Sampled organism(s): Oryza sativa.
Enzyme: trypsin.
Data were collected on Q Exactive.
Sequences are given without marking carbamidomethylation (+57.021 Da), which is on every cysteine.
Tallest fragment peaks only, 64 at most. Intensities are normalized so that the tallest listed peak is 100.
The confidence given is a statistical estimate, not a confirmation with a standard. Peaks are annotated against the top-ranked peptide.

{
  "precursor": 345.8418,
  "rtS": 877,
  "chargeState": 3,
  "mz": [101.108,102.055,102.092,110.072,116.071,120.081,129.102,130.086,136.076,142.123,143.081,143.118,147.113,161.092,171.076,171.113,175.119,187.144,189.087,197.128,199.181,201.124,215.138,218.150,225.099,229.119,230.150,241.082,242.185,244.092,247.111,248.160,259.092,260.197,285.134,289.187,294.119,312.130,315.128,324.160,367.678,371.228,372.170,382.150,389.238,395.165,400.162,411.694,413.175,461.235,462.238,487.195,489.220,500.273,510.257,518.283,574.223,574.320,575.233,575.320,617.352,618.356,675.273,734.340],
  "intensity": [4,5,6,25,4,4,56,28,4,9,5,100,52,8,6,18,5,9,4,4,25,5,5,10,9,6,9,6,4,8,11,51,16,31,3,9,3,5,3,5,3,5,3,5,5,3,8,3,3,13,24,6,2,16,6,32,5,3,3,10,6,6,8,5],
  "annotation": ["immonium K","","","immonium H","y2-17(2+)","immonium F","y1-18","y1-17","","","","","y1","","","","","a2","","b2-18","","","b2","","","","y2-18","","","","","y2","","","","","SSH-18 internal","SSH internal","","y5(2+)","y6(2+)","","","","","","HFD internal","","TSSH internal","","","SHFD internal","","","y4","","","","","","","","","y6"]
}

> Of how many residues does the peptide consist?
Residues: 9.

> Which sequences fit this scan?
{"ITSSHFDTK": 0.99}

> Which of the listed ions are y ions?
y1, y2, y4, y5 and y6.

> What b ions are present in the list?
b2.